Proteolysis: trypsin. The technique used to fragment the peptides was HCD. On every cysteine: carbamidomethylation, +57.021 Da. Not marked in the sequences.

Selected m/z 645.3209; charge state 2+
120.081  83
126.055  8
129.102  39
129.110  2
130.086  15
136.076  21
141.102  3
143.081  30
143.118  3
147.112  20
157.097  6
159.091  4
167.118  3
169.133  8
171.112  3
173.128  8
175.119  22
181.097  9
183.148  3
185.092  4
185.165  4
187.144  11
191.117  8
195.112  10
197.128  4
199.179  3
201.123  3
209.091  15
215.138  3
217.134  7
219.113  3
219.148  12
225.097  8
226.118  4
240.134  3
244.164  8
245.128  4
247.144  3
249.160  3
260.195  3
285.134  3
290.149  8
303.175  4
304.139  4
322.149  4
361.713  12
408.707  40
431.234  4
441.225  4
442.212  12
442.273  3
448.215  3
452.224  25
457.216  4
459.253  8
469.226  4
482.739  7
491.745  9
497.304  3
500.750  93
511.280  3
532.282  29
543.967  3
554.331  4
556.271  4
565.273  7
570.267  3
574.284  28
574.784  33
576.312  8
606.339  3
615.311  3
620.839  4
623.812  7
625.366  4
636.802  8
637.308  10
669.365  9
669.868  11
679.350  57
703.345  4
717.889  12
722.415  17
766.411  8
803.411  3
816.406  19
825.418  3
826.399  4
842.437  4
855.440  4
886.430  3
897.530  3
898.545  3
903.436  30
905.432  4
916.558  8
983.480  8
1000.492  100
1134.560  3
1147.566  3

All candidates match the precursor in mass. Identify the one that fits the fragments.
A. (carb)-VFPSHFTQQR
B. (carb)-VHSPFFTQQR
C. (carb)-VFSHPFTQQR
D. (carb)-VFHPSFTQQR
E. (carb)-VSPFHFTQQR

Answer: A, (carb)-VFPSHFTQQR. b and y ions matched: 15 for A, 8 for B, 11 for C, 11 for D and 10 for E.

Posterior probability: 0.99
Ions assigned: 120.08 [imm. F]; 143.08 [b1]; 157.10 [int(PS-CO)]; 175.12 [y1]; 185.09 [int(PS)]; 217.13 [int(FP-CO)]; 225.10 [int(SH)]; 245.13 [int(FP)]; 285.13 [int(HF)]; 290.15 [b2]; 303.18 [y2]; 304.14 [int(PSH-H2O)]; 322.15 [int(PSH)]; 408.71 [y6 2+]; 431.23 [y3]; 452.22 [y7 2+]; 491.75 [y8-H2O 2+]; 500.75 [y8 2+]; 532.28 [y4]; 565.27 [y9-H2O 2+]; 570.27 [int(PSHFT)]; 574.28 [y9 2+]; 574.78 [y9 2+ 13C]; 636.80 [prec-NH3 2+]; 637.31 [prec-NH3 2+ 13C]; 679.35 [y5]; 816.41 [y6]; 903.44 [y7]; 1000.49 [y8]; 1147.57 [y9]